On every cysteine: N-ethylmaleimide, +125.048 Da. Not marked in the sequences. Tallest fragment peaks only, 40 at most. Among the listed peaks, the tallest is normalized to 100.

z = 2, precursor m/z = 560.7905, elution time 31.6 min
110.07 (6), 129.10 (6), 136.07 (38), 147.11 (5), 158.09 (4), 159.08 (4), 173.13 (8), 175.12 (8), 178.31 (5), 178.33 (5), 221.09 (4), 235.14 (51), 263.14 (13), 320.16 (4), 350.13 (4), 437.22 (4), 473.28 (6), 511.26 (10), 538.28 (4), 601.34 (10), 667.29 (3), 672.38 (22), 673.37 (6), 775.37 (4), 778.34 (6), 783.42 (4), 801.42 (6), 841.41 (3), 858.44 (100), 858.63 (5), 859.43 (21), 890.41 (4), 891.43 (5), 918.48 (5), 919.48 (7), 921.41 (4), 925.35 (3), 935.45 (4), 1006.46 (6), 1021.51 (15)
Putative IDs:
* VYGEAQNLAR | 99%
Calculated mass: 1119.5673 Da
Bonds covered: 7 of 9
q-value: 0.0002
Order not shown by the fragments: N7-A9
Fragment matches: 858.44 (y8) | 235.14 (a2) | 136.07 (Imm-Y) | 672.38 (y6) | 1021.51 (y9) | 263.14 (b2) | 601.34 (y5) | 511.26 (y9^2) | 175.12 (y1) | 473.28 (y4) | 801.42 (y7) | 783.42 (y7-H2O) | 158.09 (y1-NH3) | 221.09 (YG internal) | 320.16 (b3) | 350.13 (YGE internal) | 841.41 (y8-NH3)

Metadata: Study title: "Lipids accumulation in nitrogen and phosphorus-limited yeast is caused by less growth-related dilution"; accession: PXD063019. Species in the dataset: Yarrowia lipolytica and Rhodotorula toruloides. The protein sample was treated with trypsin for digestion. Fragmentation was done with HCD.